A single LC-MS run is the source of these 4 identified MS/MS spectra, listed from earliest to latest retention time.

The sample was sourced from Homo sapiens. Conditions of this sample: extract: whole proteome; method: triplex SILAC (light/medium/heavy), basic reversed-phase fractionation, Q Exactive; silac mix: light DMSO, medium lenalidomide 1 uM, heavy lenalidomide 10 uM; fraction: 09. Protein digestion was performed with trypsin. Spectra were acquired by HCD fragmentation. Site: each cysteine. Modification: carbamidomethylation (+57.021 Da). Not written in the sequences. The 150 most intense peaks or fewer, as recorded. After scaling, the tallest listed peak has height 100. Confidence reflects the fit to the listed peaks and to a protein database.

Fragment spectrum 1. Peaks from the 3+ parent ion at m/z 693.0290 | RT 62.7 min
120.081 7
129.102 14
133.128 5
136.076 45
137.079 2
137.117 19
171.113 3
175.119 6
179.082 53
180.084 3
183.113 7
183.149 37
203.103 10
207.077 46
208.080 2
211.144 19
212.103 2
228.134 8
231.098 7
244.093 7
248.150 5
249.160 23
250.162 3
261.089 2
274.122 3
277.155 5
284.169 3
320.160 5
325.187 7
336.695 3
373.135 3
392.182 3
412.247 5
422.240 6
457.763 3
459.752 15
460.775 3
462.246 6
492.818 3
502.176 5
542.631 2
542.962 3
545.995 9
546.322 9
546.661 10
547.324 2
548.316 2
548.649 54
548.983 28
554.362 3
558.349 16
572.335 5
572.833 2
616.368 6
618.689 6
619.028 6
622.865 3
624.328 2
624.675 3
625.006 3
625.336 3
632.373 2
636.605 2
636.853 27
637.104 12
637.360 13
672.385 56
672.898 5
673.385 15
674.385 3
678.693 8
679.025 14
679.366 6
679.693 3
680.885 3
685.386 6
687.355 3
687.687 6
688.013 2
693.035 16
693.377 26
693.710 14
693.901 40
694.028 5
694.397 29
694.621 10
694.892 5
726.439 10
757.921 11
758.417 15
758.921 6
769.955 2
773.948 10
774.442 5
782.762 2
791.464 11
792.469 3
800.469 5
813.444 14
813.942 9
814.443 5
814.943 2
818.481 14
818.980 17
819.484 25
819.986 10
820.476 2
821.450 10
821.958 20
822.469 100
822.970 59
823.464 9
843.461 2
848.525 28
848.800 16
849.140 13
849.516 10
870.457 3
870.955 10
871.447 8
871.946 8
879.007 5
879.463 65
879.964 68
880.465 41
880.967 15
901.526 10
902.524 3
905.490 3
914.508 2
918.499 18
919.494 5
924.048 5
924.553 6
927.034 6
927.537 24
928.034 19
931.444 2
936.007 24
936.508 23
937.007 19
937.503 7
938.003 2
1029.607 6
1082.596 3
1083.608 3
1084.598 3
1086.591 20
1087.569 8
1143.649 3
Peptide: (+43.01)-YIDQEELNKTKPIWTR - very strong, 99%
Formula: C93H145N25O29; Calculated mass: 2076.0640 Da; Neutral mass: 2076.065 Da
Peak assignments: 879.964 y(14)^2 M+1, 879.463 y(14)^2, 672.385 y(5), 179.082 a(1), 207.077 b(1), 136.076 Y immonium, 880.465 y(14)^2 M+2, 936.007 y(15)^2, 936.508 y(15)^2 M+1, 821.958 y(13)^2, 937.007 y(15)^2 M+2, 673.385 y(5) M+1, 758.417 y(12)^2 M+1, 880.967 y(14)^2 M+3, 813.444 y(13)-NH3^2, 757.921 y(12)^2, 901.526 y(7), 870.955 y(14)-NH3^2, 813.942 y(13)-NH3^2 M+1, 937.503 y(15)^2 M+3, 687.687 prec-NH3^3 M+1, 758.921 y(12)^2 M+2, 462.246 y(3), 175.119 y(1), 320.160 b(2), 800.469 y(6), 502.176 internal DQEE, 814.443 y(13)-NH3^2 M+2, 572.335 y(9)^2, 180.084 a(1) M+1, 902.524 y(7) M+1, 373.135 internal DQE, 674.385 y(5) M+2, 870.457 y(14)-H2O^2, 687.355 prec-NH3^3, 336.695 y(5)^2, 572.833 y(9)^2 M+1, 814.943 y(13)-NH3^2 M+3, 208.080 b(1) M+1, 137.079 Y immonium M+1

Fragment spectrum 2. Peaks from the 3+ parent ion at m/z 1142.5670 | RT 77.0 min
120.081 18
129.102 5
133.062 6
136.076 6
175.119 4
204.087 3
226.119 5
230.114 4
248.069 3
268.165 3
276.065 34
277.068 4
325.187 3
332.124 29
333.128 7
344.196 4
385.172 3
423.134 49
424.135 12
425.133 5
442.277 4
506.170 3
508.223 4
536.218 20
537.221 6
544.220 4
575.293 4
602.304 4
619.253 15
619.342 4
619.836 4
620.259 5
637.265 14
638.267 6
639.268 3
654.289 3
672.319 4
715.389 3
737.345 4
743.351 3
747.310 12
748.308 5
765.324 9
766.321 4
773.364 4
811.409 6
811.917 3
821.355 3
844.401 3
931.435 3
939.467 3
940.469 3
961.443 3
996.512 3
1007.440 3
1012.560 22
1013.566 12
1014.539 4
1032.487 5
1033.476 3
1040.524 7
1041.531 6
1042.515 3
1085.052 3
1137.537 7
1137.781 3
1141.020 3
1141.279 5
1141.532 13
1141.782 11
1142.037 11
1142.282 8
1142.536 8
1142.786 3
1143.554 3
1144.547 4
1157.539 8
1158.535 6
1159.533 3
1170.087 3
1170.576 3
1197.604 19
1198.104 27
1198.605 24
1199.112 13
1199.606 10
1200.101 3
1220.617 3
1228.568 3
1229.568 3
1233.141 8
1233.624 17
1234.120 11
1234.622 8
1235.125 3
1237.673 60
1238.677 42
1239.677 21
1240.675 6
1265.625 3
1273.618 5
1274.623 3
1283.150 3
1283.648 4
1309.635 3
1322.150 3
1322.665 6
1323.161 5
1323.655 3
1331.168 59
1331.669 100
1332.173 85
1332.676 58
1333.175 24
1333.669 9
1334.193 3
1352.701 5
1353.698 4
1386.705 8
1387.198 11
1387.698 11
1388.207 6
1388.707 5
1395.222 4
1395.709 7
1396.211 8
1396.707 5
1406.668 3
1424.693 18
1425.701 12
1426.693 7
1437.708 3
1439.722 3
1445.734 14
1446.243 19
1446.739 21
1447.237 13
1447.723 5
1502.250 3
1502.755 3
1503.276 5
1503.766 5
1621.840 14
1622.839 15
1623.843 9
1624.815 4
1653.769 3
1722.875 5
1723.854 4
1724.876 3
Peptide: DCFLTQPVAPESTEKTPTADPQPSLLCGPLR - very strong, 99%
Formula: C148H237N39O50S2; Calculated mass: 3424.6643 Da; Neutral mass: 3424.679 Da
Peak assignments: 1331.669 y(25)^2 M+1, 1332.173 y(25)^2 M+2, 1237.673 y(11), 1331.168 y(25)^2, 1332.676 y(25)^2 M+3, 423.134 b(3), 1238.677 y(11) M+1, 276.065 b(2), 1198.104 y(22)^2 M+1, 1198.605 y(22)^2 M+2, 1012.560 y(9), 1239.677 y(11) M+2, 1446.739 y(27)^2 M+2, 536.218 b(4), 1197.604 y(22)^2, 1446.243 y(27)^2 M+1, 120.081 F immonium, 1622.839 y(15) M+1, 619.253 b(5)-H2O, 1621.840 y(15), 637.265 b(5), 1445.734 y(27)^2, 1447.237 y(27)^2 M+3, 1199.112 y(22)^2 M+3, 1013.566 y(9) M+1, 424.135 b(3) M+1, 747.310 b(6)-H2O, 1387.698 y(26)-NH3^2 M+2, 1387.198 y(26)-NH3^2 M+1, 765.324 b(6), 1623.843 y(15) M+2, 1386.705 y(26)-NH3^2, 1388.207 y(26)-NH3^2 M+3, 1322.665 y(25)-NH3^2, 537.221 b(4) M+1, 638.267 b(5) M+1, 1240.675 y(11) M+3, 620.259 b(5)-H2O M+1, 1323.161 y(25)-NH3^2 M+1, 748.308 b(6)-H2O M+1, 1722.875 y(16), 1352.701 y(12), 226.119 internal QP, 1032.487 b(9), 1395.222 y(26)^2, 619.342 y(11)^2, 766.321 b(6) M+1, 1353.698 y(12) M+1, 230.114 internal TQ, 277.068 b(2) M+1, 508.223 a(4), 672.319 internal PESTEK, 442.277 y(4), 602.304 y(5), 175.119 y(1), 385.172 internal APES, 1323.655 y(25)-NH3^2 M+2, 639.268 b(5) M+2, 715.389 y(6), 268.165 internal PVA, 961.443 b(8), 325.187 internal QPV, 248.069 a(2)

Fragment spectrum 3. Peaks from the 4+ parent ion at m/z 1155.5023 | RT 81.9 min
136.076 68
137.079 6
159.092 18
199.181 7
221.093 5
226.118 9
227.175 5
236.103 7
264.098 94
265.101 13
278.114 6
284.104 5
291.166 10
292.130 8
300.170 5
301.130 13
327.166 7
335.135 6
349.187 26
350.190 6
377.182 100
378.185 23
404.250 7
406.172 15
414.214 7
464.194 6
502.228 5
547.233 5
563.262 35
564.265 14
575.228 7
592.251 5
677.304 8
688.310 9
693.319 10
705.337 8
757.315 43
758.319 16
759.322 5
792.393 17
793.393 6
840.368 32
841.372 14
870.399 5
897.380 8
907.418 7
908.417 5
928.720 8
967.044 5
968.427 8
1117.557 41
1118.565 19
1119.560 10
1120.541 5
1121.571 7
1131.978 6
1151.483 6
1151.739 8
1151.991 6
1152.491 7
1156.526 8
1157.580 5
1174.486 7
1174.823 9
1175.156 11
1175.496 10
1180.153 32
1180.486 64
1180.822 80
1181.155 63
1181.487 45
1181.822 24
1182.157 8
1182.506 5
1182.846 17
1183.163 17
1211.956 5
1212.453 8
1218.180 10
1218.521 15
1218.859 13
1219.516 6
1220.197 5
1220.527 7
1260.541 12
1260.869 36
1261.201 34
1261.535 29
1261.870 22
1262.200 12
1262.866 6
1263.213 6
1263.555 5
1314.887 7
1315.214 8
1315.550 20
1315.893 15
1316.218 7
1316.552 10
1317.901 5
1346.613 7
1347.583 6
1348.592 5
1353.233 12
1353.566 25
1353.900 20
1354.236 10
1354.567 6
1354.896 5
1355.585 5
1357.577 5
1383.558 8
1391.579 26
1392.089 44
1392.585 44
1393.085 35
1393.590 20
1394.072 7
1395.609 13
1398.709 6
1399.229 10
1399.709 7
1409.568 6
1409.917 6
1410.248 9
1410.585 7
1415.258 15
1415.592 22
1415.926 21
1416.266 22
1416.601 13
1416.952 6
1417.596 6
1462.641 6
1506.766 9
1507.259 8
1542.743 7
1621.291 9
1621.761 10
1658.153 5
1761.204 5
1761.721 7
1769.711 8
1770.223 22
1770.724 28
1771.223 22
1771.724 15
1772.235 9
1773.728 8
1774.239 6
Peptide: (+43.01)-GYIWNYGAIPQTWEDPGHNDKHTGCCGDNDPIDVCEIGSK - very strong, 99%
Formula: C197H284N56O68S3; Calculated mass: 4617.9649 Da; Neutral mass: 4617.980 Da
Peak assignments: 377.182 b(3), 264.098 b(2), 1180.822 y(31)^3 M+2, 136.076 Y immonium, 1180.486 y(31)^3 M+1, 1181.155 y(31)^3 M+3, 1392.585 y(25)^2 M+2, 1392.089 y(25)^2 M+1, 757.315 internal PQTWED, 1117.557 y(10), 1260.869 y(34)^3 M+1, 563.262 b(4), 1393.085 y(25)^2 M+3, 1261.201 y(34)^3 M+2, 1180.153 y(31)^3, 840.368 b(6), 1261.535 y(34)^3 M+3, 349.187 a(3), 1391.579 y(25)^2, 378.185 b(3) M+1, 1315.550 y(35)^3 M+2, 1118.565 y(10) M+1, 159.092 W immonium, 792.393 y(7), 758.319 internal PQTWED M+1, 1315.893 y(35)^3 M+3, 406.172 internal NYGA, 564.265 b(4) M+1, 841.372 b(6) M+1, 301.130 internal WN, 265.101 b(2) M+1, 1260.541 y(34)^3, 1119.560 y(10) M+2, 291.166 y(3), 693.319 y(6), 226.118 internal PQ, 677.304 b(5), 1315.214 y(35)^3 M+1, 968.427 b(8), 292.130 internal YGA, 236.103 a(2), 907.418 y(8), 1314.887 y(35)^3, 327.166 internal PQT, 414.214 internal IWN, 404.250 y(4), 793.393 y(7) M+1, 137.079 Y immonium M+1, 335.135 internal NYG, 350.190 a(3) M+1, 464.194 internal WNY, 278.114 internal NY, 908.417 y(8) M+1, 221.093 internal YG, 300.170 internal IW, 759.322 internal PQTWED M+2

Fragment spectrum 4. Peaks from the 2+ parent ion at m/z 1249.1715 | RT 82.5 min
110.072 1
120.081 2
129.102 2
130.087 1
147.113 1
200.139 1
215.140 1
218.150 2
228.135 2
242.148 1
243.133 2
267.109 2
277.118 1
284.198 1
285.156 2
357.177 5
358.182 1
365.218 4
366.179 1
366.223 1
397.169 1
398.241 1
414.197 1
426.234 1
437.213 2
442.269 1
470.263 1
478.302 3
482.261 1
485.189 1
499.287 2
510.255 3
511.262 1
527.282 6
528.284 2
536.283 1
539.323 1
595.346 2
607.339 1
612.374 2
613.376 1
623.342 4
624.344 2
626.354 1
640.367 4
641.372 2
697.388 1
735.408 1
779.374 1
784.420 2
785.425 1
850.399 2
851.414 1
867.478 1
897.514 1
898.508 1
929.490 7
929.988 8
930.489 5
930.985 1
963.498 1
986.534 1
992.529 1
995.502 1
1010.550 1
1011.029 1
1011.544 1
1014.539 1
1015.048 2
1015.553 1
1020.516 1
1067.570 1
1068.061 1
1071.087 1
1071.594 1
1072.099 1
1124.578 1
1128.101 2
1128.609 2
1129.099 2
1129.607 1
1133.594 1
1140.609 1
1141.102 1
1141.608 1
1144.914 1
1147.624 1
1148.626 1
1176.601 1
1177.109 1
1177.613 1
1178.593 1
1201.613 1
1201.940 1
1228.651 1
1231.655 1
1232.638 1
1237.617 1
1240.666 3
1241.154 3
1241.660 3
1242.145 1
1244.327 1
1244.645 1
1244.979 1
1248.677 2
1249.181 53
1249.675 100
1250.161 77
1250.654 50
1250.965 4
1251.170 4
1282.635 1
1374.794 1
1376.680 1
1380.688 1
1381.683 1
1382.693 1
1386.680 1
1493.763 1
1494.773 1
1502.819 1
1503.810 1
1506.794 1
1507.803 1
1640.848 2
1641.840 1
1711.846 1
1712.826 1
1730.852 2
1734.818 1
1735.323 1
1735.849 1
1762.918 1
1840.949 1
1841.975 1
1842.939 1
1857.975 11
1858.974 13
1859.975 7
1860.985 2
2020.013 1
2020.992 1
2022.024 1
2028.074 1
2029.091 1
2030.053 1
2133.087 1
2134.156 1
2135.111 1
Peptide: LENLGIPEEELLRQQQELFAK - very strong, 99%
Formula: C111H181N29O36; Calculated mass: 2496.3224 Da; Neutral mass: 2496.328 Da
Peak assignments: 1858.974 y(15) M+1, 1857.975 y(15), 929.988 y(15)^2 M+1, 929.490 y(15)^2, 1859.975 y(15) M+2, 527.282 b(5), 930.489 y(15)^2 M+2, 357.177 b(3), 623.342 b(6)-NH3, 640.367 b(6), 365.218 y(3), 1240.666 prec-NH3^2, 510.255 b(5)-NH3, 478.302 y(4), 1128.609 y(19)^2 M+1, 612.374 a(6), 218.150 y(2), 285.156 internal NLG, 1860.985 y(15) M+3, 129.102 y(1)-H2O, 528.284 b(5) M+1, 1128.101 y(19)^2, 120.081 F immonium, 499.287 a(5), 624.344 b(6)-NH3 M+1, 641.372 b(6) M+1, 243.133 b(2), 1015.048 y(17)^2 M+1, 228.135 internal NL, 470.263 b(4), 200.139 y(2)-H2O, 398.241 internal NLGI, 414.197 internal ENLG, 930.985 y(15)^2 M+3, 1840.949 y(15)-NH3, 2029.091 y(17) M+1, 1071.594 y(18)^2 M+1, 147.113 y(1), 1147.624 y(9), 511.262 b(5)-NH3 M+1, 607.339 y(5), 1015.553 y(17)^2 M+2, 1502.819 y(12), 366.223 y(3) M+1, 2020.013 b(17), 442.269 a(4), 1148.626 y(9) M+1, 358.182 b(3) M+1, 1071.087 y(18)^2, 2028.074 y(17), 1140.609 b(19)^2, 2133.087 b(18), 1503.810 y(12) M+1, 1507.803 b(13) M+1, 1072.099 y(18)^2 M+2, 1506.794 b(13), 215.140 a(2), 1141.608 b(19)^2 M+2, 613.376 a(6) M+1, 1762.918 b(15), 1141.102 b(19)^2 M+1, 130.087 y(1)-NH3, 1237.617 b(11), 995.502 b(9), 284.198 internal LGI, 1014.539 y(17)^2, 735.408 y(6), 485.189 internal PEEE